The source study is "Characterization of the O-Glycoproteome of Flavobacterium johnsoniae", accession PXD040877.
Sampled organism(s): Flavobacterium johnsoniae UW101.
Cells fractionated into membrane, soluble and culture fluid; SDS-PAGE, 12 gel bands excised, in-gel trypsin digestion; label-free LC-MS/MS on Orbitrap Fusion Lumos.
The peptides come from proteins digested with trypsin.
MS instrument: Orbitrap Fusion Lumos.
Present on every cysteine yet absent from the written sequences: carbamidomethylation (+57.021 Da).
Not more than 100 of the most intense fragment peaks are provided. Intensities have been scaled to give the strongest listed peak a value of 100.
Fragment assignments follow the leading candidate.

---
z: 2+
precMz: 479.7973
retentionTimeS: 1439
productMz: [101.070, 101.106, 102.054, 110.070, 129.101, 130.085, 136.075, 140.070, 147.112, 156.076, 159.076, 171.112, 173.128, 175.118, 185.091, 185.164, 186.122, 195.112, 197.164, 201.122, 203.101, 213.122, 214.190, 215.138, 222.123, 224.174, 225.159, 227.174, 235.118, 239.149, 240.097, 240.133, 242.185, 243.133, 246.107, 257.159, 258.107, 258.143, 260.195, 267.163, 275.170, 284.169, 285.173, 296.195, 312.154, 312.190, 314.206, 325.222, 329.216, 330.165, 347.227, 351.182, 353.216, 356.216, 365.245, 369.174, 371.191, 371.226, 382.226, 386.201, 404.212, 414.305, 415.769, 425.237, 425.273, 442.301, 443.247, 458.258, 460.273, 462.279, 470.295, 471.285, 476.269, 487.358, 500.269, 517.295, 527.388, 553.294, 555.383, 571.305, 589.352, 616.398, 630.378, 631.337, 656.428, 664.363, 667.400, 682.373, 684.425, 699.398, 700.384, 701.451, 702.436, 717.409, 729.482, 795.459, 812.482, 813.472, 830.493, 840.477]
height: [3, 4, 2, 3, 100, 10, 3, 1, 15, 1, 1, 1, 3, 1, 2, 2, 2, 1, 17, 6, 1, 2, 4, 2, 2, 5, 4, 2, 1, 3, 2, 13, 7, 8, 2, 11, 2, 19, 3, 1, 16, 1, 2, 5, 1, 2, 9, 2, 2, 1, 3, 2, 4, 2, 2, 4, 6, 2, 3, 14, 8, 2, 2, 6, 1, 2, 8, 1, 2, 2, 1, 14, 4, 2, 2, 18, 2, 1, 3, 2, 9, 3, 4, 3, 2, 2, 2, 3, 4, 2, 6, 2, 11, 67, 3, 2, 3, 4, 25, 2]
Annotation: 147.112 [y1]; 275.170 [y2]; 404.212 [y3]; 517.295 [y4]; 630.378 [y5]; 717.409 [y6]; 830.493 [y7]; 242.185 [b2]; 329.216 [b3]; 442.301 [b4]; 555.383 [b5]; 684.425 [b6]; 812.482 [b7]; 129.101 [y1-H2O]; 130.085 [y1-NH3]; 257.159 [y2-H2O]; 258.143 [y2-NH3]; 386.201 [y3-H2O]; 500.269 [y4-NH3]; 699.398 [y6-H2O]; 700.384 [y6-NH3]; 813.472 [y7-NH3]; 224.174 [b2-H2O]; 225.159 [b2-NH3]; 312.190 [b3-NH3]; 425.273 [b4-NH3]; 667.400 [b6-NH3]; 795.459 [b7-NH3]; 101.106 [a1]; 214.190 [a2]; 414.305 [a4]; 527.388 [a5]; 656.428 [a6]; 471.285 [parent-NH3(2+)]; 173.128 [IS-CO internal]; 201.122 [IS internal]; 215.138 [LE-CO internal]; 227.174 [LL internal]; 240.097 [EQ-H2O internal]; 243.133 [LE internal]; 258.107 [EQ internal]; 296.195 [ISL-H2O internal]; 314.206 [ISL internal]; 356.216 [LLE internal]; 371.191 [LEQ internal]; 443.247 [SLLE internal]; 101.070 [immonium Q]; 102.054 [immonium E]
Suggested sequence: KISLLEQK
Probability: 50%
Runners-up: KISILEQK (50%)
The I/L forms fit the peaks equally well.
Neutral mass: 957.580 Da